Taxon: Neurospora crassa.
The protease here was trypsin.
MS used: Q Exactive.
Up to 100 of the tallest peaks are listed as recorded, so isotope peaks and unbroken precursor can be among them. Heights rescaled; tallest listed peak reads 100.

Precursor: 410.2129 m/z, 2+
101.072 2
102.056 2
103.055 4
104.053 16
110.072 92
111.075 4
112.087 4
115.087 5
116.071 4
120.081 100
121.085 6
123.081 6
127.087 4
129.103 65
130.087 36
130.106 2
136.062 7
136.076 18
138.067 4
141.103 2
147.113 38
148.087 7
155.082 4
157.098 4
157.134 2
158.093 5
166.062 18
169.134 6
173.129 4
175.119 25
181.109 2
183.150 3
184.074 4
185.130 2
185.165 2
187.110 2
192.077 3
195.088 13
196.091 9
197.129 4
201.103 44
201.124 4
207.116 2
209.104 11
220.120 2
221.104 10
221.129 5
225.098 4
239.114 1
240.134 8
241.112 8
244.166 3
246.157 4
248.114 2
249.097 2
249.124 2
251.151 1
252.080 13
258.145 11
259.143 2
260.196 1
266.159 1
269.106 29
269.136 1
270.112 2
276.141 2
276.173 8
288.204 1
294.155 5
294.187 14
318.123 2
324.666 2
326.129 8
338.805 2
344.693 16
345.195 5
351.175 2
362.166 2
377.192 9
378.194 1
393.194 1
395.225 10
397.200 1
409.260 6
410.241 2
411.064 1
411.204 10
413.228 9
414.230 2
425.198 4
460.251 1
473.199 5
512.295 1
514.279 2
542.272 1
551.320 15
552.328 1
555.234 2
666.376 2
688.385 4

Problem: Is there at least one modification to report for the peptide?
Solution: None.

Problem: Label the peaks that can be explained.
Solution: y1 +K 147.113 | y2 +F 294.187 | y3 +T 395.225 | y5 +GV 551.320 | y6 +H 688.385 | y6^2 344.693 | b2 +MH 269.106 | b3 +G 326.129 | b4 +V 425.198 | y1-18 129.103 | y1-17 130.087 | y2-18 276.173 | a2 241.112 | a4 397.200 | GV internal 157.098 | VT-28 internal 173.129 | HG internal 195.088 | VT internal 201.124 | TF-28 internal 221.129 | GVT-18 internal 240.134 | TF internal 249.124 | GVT internal 258.145 | HGV internal 294.155 | immonium M 104.053 | immonium H 110.072 | immonium F 120.081 | immonium H 13C 111.075 | immonium F 13C 121.085 | y1-18 13C 130.106 | b2 13C 270.112 | y6^2 13C 345.195 | y5 13C 552.328

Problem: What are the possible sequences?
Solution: MHGVTFK (confidence 0.99)

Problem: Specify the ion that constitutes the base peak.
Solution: The peak at m/z 120.081 belongs to immonium F, i.e. the immonium ion of phenylalanine.

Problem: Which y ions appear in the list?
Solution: y1, y2, y3, y5 and y6.

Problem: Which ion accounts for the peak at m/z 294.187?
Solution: m/z 294.187 = y2; the last 2 residues (FK), charge 1+.